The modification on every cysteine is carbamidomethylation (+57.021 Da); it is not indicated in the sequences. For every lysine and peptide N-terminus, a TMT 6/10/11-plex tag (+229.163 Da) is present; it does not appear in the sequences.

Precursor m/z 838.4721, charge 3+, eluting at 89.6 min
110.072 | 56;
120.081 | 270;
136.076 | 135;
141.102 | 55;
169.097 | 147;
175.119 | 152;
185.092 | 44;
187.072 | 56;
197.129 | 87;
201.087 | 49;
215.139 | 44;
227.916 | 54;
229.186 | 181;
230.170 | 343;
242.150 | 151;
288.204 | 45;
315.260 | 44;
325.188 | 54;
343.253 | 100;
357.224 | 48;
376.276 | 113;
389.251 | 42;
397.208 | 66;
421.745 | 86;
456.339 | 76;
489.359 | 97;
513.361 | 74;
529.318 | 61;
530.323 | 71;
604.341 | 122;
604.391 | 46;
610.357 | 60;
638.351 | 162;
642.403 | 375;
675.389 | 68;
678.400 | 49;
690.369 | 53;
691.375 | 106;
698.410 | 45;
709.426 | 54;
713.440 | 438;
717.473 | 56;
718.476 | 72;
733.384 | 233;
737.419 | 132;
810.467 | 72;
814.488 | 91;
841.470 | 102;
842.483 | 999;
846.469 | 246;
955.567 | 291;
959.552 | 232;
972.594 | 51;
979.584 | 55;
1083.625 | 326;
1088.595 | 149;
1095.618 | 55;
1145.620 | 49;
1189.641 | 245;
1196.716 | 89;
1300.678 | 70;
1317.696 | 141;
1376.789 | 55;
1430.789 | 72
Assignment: ILGEAELQLQTELLENTTIR (confidence 99%)
Formula: C107[13C]4H190N27[15N]O37
Theoretical neutral mass: 2512.3951 Da
Precursor error: -0.3 ppm
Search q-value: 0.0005
Species: Homo sapiens
Measured neutral mass: 2512.394 Da
Order not shown by the fragments: N16-T17
Peak assignments: 175.119 [y1] | 288.204 [y2] | 389.251 [y3] | 604.341 [y5] | 733.384 [y6] | 846.469 [y7] | 959.552 [y8] | 1088.595 [y9] | 1189.641 [y10] | 1317.696 [y11] | 1430.789 [y12] | 343.253 [b1] | 456.339 [b2] | 513.361 [b3] | 642.403 [b4] | 713.440 [b5] | 842.483 [b6] | 955.567 [b7] | 1083.625 [b8] | 1196.716 [b9] | 1300.678 [y11-NH3] | 315.260 [a1] | 814.488 [a6] | 187.072 [int GE] | 197.129 [int TI-H2O] | 201.087 [int EA] | 215.139 [int TI] | 242.150 [int LQ] | 230.170 [tag ion]

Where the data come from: Sample origin: Homo sapiens. Sample conditions: strain: HEK293; material: cell lysate; treatment: anti-myc co-immunoprecipitation (PMP22 bait); extract: anti-myc immunoprecipitate; method: TMT 6-plex, MudPIT LC-MS/MS. Proteins were subjected to digestion with trypsin. Dissociation method: HCD.